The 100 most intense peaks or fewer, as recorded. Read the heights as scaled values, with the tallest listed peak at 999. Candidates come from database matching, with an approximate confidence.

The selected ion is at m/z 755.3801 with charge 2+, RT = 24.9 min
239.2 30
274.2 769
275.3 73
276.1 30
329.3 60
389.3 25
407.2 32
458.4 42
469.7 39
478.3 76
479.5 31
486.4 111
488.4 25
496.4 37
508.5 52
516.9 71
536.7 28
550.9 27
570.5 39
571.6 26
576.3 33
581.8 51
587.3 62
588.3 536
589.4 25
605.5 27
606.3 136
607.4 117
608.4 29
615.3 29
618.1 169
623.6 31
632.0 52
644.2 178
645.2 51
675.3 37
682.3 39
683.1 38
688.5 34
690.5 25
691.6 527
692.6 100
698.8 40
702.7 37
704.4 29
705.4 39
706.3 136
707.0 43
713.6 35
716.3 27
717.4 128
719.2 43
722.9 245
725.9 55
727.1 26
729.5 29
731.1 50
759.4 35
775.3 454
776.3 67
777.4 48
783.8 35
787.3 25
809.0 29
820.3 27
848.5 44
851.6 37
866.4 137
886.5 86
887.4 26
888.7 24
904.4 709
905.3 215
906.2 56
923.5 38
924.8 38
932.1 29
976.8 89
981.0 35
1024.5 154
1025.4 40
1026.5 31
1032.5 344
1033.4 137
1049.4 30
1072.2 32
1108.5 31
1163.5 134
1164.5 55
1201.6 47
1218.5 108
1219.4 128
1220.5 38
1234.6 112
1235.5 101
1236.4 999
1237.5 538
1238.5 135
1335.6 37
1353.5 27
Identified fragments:
274.2,y(2) +VR
389.3,y(3) +D
486.4,y(4) +P
587.3,y(5) +T
644.2,y(6) +G
775.3,y(7) +M
904.4,y(8) +E
1032.5,y(9) +K
1163.5,y(10) +M
1234.6,y(11) +A
618.1,y(11)^2+
691.6,y(12)^2+ +F
478.3,b(4)
606.3,b(5) +K
866.4,b(7) +EM
923.5,b(8) +G
1024.5,b(9) +T
1236.4,b(11) +PD
1335.6,b(12) +V
588.3,b(5)-H2O
717.4,b(6)-H2O
1218.5,b(11)-H2O
1219.4,b(11)-NH3
479.5,b(4) 13C
589.4,b(5)-H2O 13C
645.2,y(6) 13C
776.3,y(7) 13C
905.3,y(8) 13C
1025.4,b(9) 13C
1033.4,y(9) 13C
1164.5,y(10) 13C
1220.5,b(11)-NH3 13C
1235.5,y(11) 13C
1237.5,b(11) 13C
ID: KFAMKEMGTPDVR
Posterior probability: 99%
PTMs: none; Monoisotopic mass: 1508.7480 Da; Error: -1.5 ppm; Matched intensity: 70%; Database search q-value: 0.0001; Protein: Large ribosomal subunit protein eL31 (RPL31, P62899); Protein positions: 51-63; Organism: Homo sapiens; Neutral mass: 1508.746 Da; Order taken from the database: none

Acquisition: The sample originates from Homo sapiens. Experimental condition: material: cancer cells. Protein digestion was performed with trypsin. The mass spectrometer used was LTQ Orbitrap Velos, with CID as the fragmentation method. Fragment m/z values are accurate only to about 0.5.